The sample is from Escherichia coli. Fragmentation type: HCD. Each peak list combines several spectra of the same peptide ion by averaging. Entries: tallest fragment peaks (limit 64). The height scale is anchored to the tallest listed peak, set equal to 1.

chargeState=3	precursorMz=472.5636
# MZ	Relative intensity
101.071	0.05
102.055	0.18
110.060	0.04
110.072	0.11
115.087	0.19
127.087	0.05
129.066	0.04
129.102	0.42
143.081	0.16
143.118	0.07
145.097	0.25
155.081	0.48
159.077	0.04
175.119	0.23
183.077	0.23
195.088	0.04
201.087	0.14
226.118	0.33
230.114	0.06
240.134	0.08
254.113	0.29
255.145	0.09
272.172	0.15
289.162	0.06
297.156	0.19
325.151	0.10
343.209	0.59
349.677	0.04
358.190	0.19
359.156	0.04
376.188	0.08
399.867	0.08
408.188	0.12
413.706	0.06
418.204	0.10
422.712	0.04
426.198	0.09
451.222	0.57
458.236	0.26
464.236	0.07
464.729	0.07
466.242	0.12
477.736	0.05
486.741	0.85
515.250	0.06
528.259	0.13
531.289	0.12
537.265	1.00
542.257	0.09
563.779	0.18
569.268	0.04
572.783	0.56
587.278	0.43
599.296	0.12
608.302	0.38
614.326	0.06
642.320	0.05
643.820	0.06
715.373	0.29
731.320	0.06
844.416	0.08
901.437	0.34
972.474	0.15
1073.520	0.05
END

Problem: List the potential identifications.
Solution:
- EAAATAGEKEDAPR 99%

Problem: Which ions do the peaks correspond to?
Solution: y1 (175.119), y2 (272.172), y3 (343.209), y4 (458.236), y5 (587.278), y6 (715.373), y6++ (358.190), y7 (844.416), y7++ (422.712), y8 (901.437), y8++ (451.222), y9 (972.474), y9++ (486.741), y10 (1073.520), y10++ (537.265), y11++ (572.783), y12++ (608.302), y13++ (643.820), b2 (201.087), b6 (515.250), y2-NH3 (255.145), y5-H2O (569.268), y6-NH3++ (349.677), y7-H2O++ (413.706), y9-H2O++ (477.736), y10-H2O++ (528.259), y11-H2O++ (563.779), y12-H2O++ (599.296), b2-H2O (183.077), b3-H2O (254.113), b4-H2O (325.151), b5-H2O (426.198), a1 (102.055), int(AG-CO) (101.071), int(AA-CO) (115.087), int(AG) (129.066), int(AA) (143.081), int(TAG) (230.114), int(TAGE) (359.156)

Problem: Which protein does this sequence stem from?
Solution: RNA chaperone ProQ (proQ, P45577), residues 123 to 136.

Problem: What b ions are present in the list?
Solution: b2 and b6.